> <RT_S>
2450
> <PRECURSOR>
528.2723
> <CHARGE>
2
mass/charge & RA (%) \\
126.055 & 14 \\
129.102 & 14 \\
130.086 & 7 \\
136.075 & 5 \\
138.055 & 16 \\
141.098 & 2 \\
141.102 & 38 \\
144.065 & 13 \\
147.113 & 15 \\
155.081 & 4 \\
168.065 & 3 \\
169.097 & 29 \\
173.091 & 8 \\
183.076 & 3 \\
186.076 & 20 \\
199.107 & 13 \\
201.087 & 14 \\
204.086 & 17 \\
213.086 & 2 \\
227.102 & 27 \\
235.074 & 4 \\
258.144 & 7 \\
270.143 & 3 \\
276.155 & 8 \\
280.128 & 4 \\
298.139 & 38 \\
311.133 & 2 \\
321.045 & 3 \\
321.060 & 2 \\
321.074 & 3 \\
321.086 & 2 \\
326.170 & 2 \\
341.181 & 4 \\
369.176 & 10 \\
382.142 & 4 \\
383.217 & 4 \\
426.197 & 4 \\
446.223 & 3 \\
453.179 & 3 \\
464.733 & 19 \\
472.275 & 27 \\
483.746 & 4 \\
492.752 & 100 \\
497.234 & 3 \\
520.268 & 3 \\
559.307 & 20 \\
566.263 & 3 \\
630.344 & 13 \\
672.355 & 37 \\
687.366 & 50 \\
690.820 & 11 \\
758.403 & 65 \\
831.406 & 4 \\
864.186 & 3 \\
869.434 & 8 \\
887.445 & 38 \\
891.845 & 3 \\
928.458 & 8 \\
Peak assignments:
  492.752 y10^2
  758.403 y8
  687.366 y7
  141.102 a2
  887.445 y9
  298.139 b3
  169.097 b2
  472.275 y4
  227.102 PE internal
  559.307 y5
  147.113 y1
  201.087 EA internal
  129.102 y1-H2O
  199.107 PE-CO internal
  630.344 y6
  369.176 b4
  173.091 EA-CO internal
  869.434 y9-H2O
  276.155 y2
  130.086 y1-NH3
  258.144 y2-H2O
  341.181 a4
  426.197 b5
  280.128 b3-H2O
  483.746 y10-H2O^2
  183.076 EA-H2O internal
  497.234 b6
  270.143 a3
  326.170 PVE internal
Rank 1: APEAGASPVEK (very strong)
Mods: none
Precursor error: +0.5 ppm
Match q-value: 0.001
Neutral mass: 1054.530 Da
Order not shown by the fragments: P8-V9

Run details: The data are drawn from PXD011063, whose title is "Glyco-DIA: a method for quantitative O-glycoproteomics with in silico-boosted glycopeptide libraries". This sample is of Homo sapiens origin. The sample: material: serum; depletion: top 12 abundant proteins depleted; extract: Jacalin lectin enrichment (T/Tn glycopeptides), high-pH fractionated. The enzyme used for digestion was trypsin. Instrument and fragmentation method: Orbitrap Fusion, HCD.